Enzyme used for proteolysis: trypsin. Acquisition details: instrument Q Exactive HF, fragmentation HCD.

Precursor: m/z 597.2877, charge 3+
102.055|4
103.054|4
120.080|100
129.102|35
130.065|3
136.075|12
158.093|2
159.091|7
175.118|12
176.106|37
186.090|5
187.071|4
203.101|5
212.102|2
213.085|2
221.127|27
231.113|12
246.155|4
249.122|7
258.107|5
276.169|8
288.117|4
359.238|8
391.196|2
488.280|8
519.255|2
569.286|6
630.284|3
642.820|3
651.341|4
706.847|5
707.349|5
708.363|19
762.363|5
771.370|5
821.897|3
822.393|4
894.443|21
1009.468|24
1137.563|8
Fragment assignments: y1 175.118, y2 246.155, y3 359.238, y4 488.280, y5 651.341, y6 708.363, y7 894.443, y8 1009.468, y9 1137.563, y9++ 569.286, y10++ 642.820, y12++ 706.847, y13++ 771.370, y14++ 821.897, b2 249.122, b7++ 391.196, y1-NH3 158.093, y13-H2O++ 762.363, b2-H2O 231.113, a2 221.127, internal EG 187.071, internal EGA 258.107, internal FK 276.169, internal TEG 288.117, imm. E 102.055, imm. F 120.080, imm. Y 136.075, imm. W 159.091, y12++ iso1 707.349, y14++ iso1 822.393
Possible sequences:
* FTEGAFKDWGYELAR (prob. 99%)
Precursor mass error: -3.3 ppm
Cleavages seen: 13 of 14
Precursor neutral mass: 1788.841 Da